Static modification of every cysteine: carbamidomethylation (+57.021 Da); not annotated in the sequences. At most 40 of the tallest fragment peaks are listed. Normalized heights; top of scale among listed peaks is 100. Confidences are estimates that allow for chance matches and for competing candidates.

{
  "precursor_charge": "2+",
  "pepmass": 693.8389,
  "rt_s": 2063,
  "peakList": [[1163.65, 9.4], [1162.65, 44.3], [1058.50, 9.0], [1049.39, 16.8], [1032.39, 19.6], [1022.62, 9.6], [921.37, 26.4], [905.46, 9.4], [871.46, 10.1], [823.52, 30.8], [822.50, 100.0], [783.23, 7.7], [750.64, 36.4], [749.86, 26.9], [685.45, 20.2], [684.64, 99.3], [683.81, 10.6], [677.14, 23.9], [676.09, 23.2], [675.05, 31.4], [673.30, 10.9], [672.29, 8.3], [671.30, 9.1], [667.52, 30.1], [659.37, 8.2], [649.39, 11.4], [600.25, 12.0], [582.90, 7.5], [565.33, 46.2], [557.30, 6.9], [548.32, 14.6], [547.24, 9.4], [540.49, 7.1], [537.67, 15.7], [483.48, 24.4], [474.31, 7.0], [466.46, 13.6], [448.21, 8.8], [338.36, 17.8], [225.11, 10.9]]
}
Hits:
1. SHLQVPSTGDSMK (0.99)
Mods: none | Molecular formula: C57H95N17O21S | Calculated mass: 1385.6609 Da | Error: +1.7 ppm | Explained intensity: 54% | Bond coverage: 5 of 12 | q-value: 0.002 | Precursor neutral mass: 1385.663 Da
Ions assigned: b2 = 225.11, b3 = 338.36, b4-H2O = 448.21, b4 = 466.46, b5-H2O = 547.24, b5-NH3 = 548.32, b5 = 565.33, precursor-H2O++ = 684.64, y8 = 822.50, y8 iso1 = 823.52, y9 = 921.37, b10 = 1022.62, y10 = 1049.39, y11 = 1162.65, y11 iso1 = 1163.65

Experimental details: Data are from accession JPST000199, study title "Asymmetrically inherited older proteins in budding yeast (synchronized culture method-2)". The specimen is from Saccharomyces cerevisiae. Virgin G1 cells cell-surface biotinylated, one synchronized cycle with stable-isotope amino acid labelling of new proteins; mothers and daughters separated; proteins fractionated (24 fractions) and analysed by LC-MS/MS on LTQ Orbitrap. Recorded for this sample: run type: fraction series; material: daughter cells; time: one synchronized cell cycle from virgin G1 cells; fraction: 13. The digestion used trypsin. Note that the instrument was LTQ Orbitrap. Fragments were measured at unit resolution, so match them within 0.5 m/z.